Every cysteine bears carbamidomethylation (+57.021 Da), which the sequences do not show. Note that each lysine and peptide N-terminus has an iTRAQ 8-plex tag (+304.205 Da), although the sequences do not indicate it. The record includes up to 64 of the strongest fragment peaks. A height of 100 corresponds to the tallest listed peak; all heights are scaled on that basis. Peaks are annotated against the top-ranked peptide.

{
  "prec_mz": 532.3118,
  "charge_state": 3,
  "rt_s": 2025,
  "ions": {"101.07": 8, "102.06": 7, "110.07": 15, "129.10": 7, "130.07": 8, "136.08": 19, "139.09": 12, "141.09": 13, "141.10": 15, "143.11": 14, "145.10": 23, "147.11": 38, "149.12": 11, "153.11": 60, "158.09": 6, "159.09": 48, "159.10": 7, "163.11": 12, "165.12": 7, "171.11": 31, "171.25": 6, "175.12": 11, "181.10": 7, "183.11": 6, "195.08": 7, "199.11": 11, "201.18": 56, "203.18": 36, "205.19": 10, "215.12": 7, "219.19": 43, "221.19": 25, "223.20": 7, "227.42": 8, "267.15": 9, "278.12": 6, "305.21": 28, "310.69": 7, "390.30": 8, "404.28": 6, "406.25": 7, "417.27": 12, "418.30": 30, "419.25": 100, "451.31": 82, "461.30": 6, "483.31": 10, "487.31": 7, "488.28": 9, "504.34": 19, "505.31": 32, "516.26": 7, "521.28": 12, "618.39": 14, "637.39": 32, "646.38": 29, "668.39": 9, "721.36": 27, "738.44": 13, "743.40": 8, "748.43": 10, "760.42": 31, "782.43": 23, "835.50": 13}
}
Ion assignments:
immonium W 159.09
tag ion 305.21
y2-17^2 310.69
b1 419.25
y1 451.31
a2 505.31
b2-17 516.26
a3 618.39
y2 637.39
b3 646.38
y3 738.44
b4-17 743.40
b4 760.42
y4 835.50
Match: NNLNPTWK
Estimated confidence: almost certain, 98%
Mods: only the fixed ones

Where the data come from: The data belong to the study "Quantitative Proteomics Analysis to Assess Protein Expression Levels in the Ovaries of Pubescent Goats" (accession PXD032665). Biological source: Capra hircus. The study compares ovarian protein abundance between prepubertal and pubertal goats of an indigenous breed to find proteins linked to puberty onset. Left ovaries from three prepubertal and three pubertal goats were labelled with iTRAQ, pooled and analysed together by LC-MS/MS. Sample conditions: strain: Anhui white goat; material: ovary; itraq mix: prepubertal and pubertal ovaries. The peptides come from proteins digested with trypsin. Acquired on Q Exactive HF.